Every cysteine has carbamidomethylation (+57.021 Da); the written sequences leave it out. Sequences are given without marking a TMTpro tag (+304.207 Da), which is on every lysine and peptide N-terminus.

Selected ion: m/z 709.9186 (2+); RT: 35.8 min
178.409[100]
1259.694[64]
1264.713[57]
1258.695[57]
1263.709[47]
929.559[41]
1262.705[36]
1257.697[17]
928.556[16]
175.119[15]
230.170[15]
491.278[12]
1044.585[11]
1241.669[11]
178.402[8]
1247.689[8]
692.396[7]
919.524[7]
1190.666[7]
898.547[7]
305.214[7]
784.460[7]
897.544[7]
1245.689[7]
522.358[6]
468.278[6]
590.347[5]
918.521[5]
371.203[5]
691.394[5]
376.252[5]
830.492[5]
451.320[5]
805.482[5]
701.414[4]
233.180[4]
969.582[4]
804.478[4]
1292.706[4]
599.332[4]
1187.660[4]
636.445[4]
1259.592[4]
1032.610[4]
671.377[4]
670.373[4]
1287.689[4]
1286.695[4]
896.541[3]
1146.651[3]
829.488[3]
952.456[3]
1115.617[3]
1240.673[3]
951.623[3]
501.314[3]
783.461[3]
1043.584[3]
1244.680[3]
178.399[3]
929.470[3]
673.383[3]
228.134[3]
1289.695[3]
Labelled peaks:
175.119,y1
501.314,y4
829.488,y7
928.556,y8
1043.584,y9
376.252,b1
491.278,b2
590.347,b3
691.394,b4
804.478,b5
918.521,b6
371.203,y3-NH3
673.383,b4-H2O
305.214,intact tag
Top hit: ADVTINLNVR
How sure: 0.90
Modified residues: only the fixed ones | Molecular formula: C55[13C]7H108N16[15N]2O19 | Theoretical neutral mass: 1417.8214 Da | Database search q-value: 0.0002 | Source protein: RNA helicase aquarius (AQR, O60306) | Species: Homo sapiens

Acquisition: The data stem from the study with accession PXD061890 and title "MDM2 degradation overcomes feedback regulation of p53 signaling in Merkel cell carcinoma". Organism: Homo sapiens. Protease for the digest: trypsin. Fragmentation by HCD; spectra measured on Orbitrap Fusion Lumos.